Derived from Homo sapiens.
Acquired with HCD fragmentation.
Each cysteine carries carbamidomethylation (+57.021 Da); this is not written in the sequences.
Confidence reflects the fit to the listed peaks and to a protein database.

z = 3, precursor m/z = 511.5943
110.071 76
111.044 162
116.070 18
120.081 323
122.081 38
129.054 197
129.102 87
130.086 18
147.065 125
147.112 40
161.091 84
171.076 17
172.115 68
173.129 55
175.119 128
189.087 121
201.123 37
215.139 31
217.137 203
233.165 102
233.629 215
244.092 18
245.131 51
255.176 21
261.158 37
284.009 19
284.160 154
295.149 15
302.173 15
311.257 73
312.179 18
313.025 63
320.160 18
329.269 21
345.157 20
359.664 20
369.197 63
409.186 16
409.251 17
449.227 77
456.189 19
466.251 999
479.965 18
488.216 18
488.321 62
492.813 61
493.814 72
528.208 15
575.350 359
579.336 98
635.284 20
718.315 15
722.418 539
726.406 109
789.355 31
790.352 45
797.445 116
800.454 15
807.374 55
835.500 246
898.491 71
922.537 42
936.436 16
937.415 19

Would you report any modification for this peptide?
No, nothing to report.

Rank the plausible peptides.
{"MLENFTAFIPGHR": 0.99}

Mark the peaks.
110.071 (Imm-H), 120.081 (Imm-F), 175.119 (y1), 217.137 (a2), 233.165 (internal FI-28), 233.629 (y4^2), 244.092 (internal EN), 245.131 (b2), 261.158 (internal FI), 295.149 (y2-17), 312.179 (y2), 320.160 (internal FTA), 369.197 (y3), 449.227 (y4-17), 466.251 (y4), 488.216 (b4), 579.336 (y5), 635.284 (b5), 718.315 (b6-18), 726.406 (y6), 789.355 (b7-18), 790.352 (b7-17), 797.445 (y7), 807.374 (b7), 898.491 (y8), 936.436 (b8-18), 937.415 (b8-17)

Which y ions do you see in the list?
y1, y2, y3, y4, y5, y6, y7 and y8.

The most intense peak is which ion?
The peak at m/z 466.251 is y4: the last 4 residues (PGHR), charge 1+.

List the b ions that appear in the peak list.
b2, b4, b5 and b7.